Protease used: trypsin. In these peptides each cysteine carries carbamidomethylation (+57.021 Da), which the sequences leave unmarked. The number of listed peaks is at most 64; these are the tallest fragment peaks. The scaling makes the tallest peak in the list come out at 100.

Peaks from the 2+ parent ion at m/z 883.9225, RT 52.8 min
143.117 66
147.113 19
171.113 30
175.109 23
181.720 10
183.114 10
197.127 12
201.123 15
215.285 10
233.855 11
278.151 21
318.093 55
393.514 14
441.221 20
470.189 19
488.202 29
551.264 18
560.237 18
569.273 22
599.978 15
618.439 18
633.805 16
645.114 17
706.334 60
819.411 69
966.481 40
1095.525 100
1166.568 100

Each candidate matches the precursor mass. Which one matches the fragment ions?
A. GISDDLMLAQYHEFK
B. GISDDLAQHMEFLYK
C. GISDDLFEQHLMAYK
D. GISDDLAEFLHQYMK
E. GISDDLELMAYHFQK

Chosen: D (GISDDLAEFLHQYMK). Counting the matched b and y ions gives 4 for A, 5 for B, 4 for C, 11 for D and 4 for E.

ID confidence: 0.99
Peak labels:
- 143.12: a2
- 147.11: y1
- 171.11: b2
- 183.11: int. IS-H2O
- 201.12: int. IS
- 278.15: y2
- 318.09: int. SDD
- 441.22: y3
- 470.19: b5-H2O
- 488.20: b5
- 551.26: y4-H2O
- 569.27: y4
- 706.33: y5
- 819.41: y6
- 966.48: y7
- 1095.53: y8
- 1166.57: y9